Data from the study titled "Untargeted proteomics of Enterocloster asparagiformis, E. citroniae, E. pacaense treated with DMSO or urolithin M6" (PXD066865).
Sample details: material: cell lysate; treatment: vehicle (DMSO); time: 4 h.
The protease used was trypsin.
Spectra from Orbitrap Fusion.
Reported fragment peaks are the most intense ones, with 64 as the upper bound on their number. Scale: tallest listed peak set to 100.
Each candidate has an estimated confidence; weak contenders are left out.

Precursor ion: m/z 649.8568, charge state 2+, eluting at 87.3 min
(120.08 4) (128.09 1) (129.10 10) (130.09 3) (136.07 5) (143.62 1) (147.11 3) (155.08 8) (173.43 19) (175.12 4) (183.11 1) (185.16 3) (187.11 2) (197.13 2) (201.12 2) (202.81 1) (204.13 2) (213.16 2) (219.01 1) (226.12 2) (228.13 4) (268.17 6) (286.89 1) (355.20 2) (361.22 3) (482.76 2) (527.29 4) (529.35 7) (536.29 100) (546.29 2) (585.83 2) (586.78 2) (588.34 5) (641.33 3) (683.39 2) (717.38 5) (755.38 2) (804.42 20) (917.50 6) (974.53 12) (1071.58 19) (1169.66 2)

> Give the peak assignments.
y1 = 175.12, y3 = 361.22, y5 = 588.34, y6 = 717.38, y7 = 804.42, y8 = 917.50, y9 = 974.53, y10 = 1071.58, y10++ = 536.29, y11++ = 585.83, b3 = 228.13, y10-H2O++ = 527.29, internal-PG = 155.08, internal-LS-H2O = 183.11, internal-SV = 187.11, internal-VP = 197.13, internal-LS = 201.12, internal-PGL = 268.17, internal-PGLS = 355.20

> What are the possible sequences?
AGVPGLSENISVR (99%)

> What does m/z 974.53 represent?
m/z 974.53 represents y9, namely the last 9 residues (GLSENISVR), charge 1+.

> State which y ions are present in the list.
y1, y3, y5, y6, y7, y8, y9, y10 and y11.

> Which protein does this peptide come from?
Polyphosphate kinase (ppk, A0ABV2FVQ0, Enterocloster citroniae), residues 617 to 629; the same sequence is also encoded elsewhere (other genes: 2).

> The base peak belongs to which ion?
For m/z 536.29, the assignment is y10++: the last 10 residues (PGLSENISVR), charge 2+.